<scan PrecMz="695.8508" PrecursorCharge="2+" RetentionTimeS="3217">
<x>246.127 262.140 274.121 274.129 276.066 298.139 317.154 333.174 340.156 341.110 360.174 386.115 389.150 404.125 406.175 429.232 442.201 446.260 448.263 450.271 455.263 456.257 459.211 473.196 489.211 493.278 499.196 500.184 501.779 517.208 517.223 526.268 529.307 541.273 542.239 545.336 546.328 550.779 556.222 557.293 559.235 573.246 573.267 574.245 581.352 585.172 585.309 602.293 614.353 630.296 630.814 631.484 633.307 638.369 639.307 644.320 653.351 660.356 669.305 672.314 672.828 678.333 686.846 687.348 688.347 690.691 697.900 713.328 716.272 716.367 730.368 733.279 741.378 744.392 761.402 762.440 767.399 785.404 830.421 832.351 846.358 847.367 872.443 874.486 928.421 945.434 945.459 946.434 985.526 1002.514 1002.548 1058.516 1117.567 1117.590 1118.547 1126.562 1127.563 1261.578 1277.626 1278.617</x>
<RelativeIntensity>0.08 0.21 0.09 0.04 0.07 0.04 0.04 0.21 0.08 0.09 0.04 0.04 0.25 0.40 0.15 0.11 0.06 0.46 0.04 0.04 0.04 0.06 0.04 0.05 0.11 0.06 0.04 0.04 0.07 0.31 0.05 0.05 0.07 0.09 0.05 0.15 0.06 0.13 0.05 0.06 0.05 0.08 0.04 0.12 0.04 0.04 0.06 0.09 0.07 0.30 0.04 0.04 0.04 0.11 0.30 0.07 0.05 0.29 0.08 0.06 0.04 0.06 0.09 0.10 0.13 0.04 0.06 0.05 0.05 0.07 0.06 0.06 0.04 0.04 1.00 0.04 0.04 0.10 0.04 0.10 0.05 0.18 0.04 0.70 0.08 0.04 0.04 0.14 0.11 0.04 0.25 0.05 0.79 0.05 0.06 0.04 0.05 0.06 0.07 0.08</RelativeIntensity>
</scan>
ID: LC(cam)DQLTDVIADK
Match confidence: secure, 99%
Precursor mass error: +4.4 ppm
Explained intensity: 63%
Backbone bonds with an ion: 10 of 11
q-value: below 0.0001
Source protein: Nuclear pore complex protein Nup98-Nup96 (XAT740_LOCUS28561, A0A815DEJ0)
Residues: 1721-1732
Neutral mass: 1389.687 Da
What each peak is:
262.140,y2
333.174,y3
446.260,y4
545.336,y5
660.356,y6
761.402,y7
874.486,y8
1002.548,y9
501.779,y9^2+
1117.567,y10
639.307,y11^2+
274.121,b2
389.150,b3
517.208,b4
630.296,b5
846.358,b7
945.434,b8
1058.516,b9
429.232,y4-NH3
985.526,y9-NH3
550.779,y10-NH3^2+
499.196,b4-H2O
500.184,b4-NH3
713.328,b6-H2O
928.421,b8-NH3
246.127,a2
489.211,a4
602.293,a5
686.846,precursor-H2O^2+
276.066,internal-C(cam)D
404.125,internal-C(cam)DQ
687.348,precursor-H2O^2+ isotope

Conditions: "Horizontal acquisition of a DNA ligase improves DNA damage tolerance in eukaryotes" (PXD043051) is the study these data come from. The sample under study is from Adineta vaga. The protein sample was treated with trypsin for digestion. MS instrument: timsTOF Pro.